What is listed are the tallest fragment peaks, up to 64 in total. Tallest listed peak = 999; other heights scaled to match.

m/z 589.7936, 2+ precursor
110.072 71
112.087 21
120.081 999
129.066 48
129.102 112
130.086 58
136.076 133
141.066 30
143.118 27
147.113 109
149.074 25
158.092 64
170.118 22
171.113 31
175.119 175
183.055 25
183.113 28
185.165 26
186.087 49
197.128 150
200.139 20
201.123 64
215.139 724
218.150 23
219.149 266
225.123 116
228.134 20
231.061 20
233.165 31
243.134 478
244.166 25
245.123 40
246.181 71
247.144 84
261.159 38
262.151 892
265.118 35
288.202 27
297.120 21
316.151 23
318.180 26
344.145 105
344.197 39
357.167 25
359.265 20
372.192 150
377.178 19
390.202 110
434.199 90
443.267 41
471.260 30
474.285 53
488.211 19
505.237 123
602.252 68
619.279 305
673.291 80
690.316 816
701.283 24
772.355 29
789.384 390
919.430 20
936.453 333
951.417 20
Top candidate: ELFVANAGDSR (firm)
Mods: none
Formula: C50H79N15O18
Theoretical neutral mass: 1177.5728 Da
Share of listed intensity explained: 82%
Precursor neutral mass: 1177.573 Da
Order not fixed by the main ion series: E1-L2
Peak annotations: 112.087 = imm(R-NH3); 120.081 = imm(F); 129.066 = AG internal; 143.118 = VA-CO internal; 158.092 = y1-NH3; 171.113 = VA internal; 175.119 = y1; 186.087 = AN internal; 215.139 = a2; 219.149 = FV-CO internal; 225.123 = b2-H2O; 233.165 = LF-CO internal; 243.134 = b2; 245.123 = y2-NH3; 247.144 = FV internal; 261.159 = LF internal; 262.151 = y2; 318.180 = FVA internal; 372.192 = b3-H2O; 377.178 = y3; 390.202 = b3; 434.199 = y4; 471.260 = b4-H2O; 488.211 = y5-NH3; 505.237 = y5; 602.252 = y6-NH3; 619.279 = y6; 673.291 = y7-NH3; 690.316 = y7; 772.355 = y8-NH3; 789.384 = y8; 919.430 = y9-NH3; 936.453 = y9

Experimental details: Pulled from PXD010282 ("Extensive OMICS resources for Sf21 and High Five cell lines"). Species listed for the study: Spodoptera frugiperda and Trichoplusia ni. Sample details: strain: Sf21; material: cells; extract: tryptic peptides, high pH reversed-phase prefractionated; method: MaxQuant Andromeda peak list, HCD FTMS. Enzymatic digestion was performed using trypsin. Fragment peaks have been charge-reduced to 1+ wherever their charge could be determined.